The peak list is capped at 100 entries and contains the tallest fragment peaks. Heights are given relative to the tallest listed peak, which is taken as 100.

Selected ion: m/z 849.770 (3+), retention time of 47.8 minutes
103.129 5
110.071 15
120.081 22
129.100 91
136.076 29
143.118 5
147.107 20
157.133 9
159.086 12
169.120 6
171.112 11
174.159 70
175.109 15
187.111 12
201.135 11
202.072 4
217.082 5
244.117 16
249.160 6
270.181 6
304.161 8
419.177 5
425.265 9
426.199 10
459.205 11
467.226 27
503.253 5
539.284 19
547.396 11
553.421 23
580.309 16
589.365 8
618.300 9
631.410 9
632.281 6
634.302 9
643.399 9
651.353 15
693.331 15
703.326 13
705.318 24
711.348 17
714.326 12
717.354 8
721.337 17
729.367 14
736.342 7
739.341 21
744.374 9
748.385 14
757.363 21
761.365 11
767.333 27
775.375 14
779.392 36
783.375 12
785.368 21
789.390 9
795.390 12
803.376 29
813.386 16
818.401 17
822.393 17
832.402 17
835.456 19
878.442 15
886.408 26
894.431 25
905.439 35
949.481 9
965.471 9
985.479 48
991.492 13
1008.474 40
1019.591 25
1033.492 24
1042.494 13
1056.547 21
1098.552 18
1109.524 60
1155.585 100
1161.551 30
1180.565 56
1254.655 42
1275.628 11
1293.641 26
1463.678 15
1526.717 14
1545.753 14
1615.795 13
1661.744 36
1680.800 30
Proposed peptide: YINGHSDVVLGVLATNDQAIYER
Match probability: 99%
Modifications: none
Calculated mass: 2546.2765 Da
Bond coverage: 14 of 22
Observed mass: 2546.288 Da
Stretches of unproven order: Y1-V8, E22-R23
Fragment matches:
110.071  H immonium
136.076  Y immonium
249.160  a2
270.181  int(VLG)
304.161  y2
467.226  y3
580.309  y4
651.353  y5
779.392  y6
886.408  b8
894.431  y7
985.479  b9
1008.474  y8
1098.552  b10
1109.524  y9
1155.585  b11
1180.565  y10
1254.655  b12
1275.628  y11-H2O
1293.641  y11

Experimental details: enzyme=trypsin.